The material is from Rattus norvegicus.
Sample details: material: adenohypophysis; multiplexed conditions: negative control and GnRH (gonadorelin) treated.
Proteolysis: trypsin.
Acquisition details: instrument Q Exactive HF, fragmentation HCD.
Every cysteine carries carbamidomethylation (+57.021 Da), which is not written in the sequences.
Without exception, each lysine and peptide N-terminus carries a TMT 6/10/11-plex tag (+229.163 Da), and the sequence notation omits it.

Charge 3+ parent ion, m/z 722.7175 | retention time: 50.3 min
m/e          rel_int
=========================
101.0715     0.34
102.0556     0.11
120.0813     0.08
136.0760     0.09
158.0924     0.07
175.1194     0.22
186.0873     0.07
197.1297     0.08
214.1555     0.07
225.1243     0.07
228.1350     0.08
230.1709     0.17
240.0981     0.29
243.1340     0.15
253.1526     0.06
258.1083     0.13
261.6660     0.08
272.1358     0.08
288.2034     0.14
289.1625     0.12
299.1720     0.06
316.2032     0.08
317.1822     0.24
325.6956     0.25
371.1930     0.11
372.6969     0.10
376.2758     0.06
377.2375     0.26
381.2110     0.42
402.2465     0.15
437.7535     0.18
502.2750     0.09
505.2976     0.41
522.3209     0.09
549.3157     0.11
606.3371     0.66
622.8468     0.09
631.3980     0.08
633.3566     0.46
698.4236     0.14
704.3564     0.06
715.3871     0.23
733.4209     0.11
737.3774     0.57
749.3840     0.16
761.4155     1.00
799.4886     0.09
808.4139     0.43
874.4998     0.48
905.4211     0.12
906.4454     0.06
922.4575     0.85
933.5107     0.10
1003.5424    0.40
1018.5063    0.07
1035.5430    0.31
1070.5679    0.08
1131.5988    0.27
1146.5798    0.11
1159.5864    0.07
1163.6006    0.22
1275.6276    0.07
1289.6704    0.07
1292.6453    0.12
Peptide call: FQQQLEQLNAMGFLNR
Reliability: firm, 99%
Other contenders: none
Modified residues: only the fixed ones
Error: +2.4 ppm
Explained intensity: 73%
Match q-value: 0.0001
Taxon: Rattus norvegicus
Measured neutral mass: 2165.131 Da
Peak identities: 175.1194 -> y1 | 289.1625 -> y2 | 402.2465 -> y3 | 549.3157 -> y4 | 606.3371 -> y5 | 737.3774 -> y6 | 808.4139 -> y7 | 922.4575 -> y8 | 1035.5430 -> y9 | 1163.6006 -> y10 | 1292.6453 -> y11 | 377.2375 -> b1 | 505.2976 -> b2 | 633.3566 -> b3 | 761.4155 -> b4 | 874.4998 -> b5 | 1003.5424 -> b6 | 1131.5988 -> b7 | 158.0924 -> y1-NH3 | 272.1358 -> y2-NH3 | 1018.5063 -> y9-NH3 | 1146.5798 -> y10-NH3 | 1275.6276 -> y11-NH3 | 733.4209 -> a4 | 186.0873 -> int. NA | 225.1243 -> int. LE-H2O | 228.1350 -> int. LN | 240.0981 -> int. EQ-H2O | 243.1340 -> int. LE | 258.1083 -> int. EQ | 299.1720 -> int. LNA | 371.1930 -> int. QLE | 101.0715 -> Q immonium | 102.0556 -> E immonium | 120.0813 -> F immonium | 230.1709 -> intact tag